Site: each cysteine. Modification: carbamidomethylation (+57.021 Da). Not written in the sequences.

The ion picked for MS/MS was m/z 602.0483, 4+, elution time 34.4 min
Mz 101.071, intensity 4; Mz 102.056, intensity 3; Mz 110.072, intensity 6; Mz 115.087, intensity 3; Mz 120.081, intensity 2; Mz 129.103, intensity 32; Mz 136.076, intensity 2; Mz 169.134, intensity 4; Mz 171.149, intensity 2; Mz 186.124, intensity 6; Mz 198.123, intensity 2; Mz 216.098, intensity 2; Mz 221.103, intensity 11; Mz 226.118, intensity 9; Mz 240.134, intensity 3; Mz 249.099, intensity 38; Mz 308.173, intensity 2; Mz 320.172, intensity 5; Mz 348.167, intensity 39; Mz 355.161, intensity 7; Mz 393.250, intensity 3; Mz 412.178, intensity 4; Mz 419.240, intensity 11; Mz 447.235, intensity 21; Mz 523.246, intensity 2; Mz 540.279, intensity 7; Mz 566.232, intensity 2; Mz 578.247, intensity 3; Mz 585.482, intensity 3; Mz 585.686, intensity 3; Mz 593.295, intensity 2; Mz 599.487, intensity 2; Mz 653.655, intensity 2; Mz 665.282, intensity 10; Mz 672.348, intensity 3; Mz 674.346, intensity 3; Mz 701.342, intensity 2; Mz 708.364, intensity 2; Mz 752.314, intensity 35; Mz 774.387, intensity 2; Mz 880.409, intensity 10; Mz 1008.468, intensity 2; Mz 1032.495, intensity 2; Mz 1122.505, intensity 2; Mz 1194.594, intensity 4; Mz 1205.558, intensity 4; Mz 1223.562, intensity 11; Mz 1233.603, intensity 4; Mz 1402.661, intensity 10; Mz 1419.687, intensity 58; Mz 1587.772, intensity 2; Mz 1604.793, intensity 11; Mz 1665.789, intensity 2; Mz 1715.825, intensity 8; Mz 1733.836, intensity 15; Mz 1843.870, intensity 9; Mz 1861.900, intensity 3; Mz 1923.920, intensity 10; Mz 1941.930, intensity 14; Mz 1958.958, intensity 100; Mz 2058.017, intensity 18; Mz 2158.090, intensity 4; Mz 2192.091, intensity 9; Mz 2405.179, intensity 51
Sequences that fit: {"(pyro)-QHVVPQEGKPVTNQKSSGRCW": "99%"}
Modified residues: cyclisation to pyroglutamate on the N-terminus
Theoretical neutral mass: 2404.1706 Da
Error: -2.7 ppm
Source protein: Bleomycin hydrolase (Blmh, Q8R016)
Taxon: Mus musculus
Order not shown by the fragments: Q1-H2, P10-V11, G18-W21
Assignments: 101.071 immonium Q; 102.056 immonium E; 110.072 immonium H; 186.124 GK internal; 198.123 PQ-CO internal; 216.098 TN internal; 221.103 a2; 226.118 PQ internal; 249.099 b2; 320.172 a3; 348.167 b3; 355.161 PQE internal; 419.240 a4; 447.235 b4; 540.279 PQEGK internal; 578.247 y4; 653.655 y17 3+; 665.282 y5; 672.348 b6; 701.342 y12-H2O 2+; 752.314 y6; 774.387 y13 2+; 880.409 y7; 1008.468 y8; 1122.505 y9; 1205.558 y10-H2O; 1223.562 y10; 1402.661 y12-NH3; 1419.687 y12; 1587.772 y14-NH3; 1604.793 y14; 1715.825 y15-H2O; 1733.836 y15; 1843.870 y16-H2O; 1861.900 y16; 1941.930 y17-NH3; 1958.958 y17; 2058.017 y18; 2405.179 p

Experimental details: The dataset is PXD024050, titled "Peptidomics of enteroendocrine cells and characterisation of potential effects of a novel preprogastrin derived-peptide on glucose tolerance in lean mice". Species of origin: Mus musculus. Undigested sample; no protease applied. What were the spectra measured on? Q Exactive.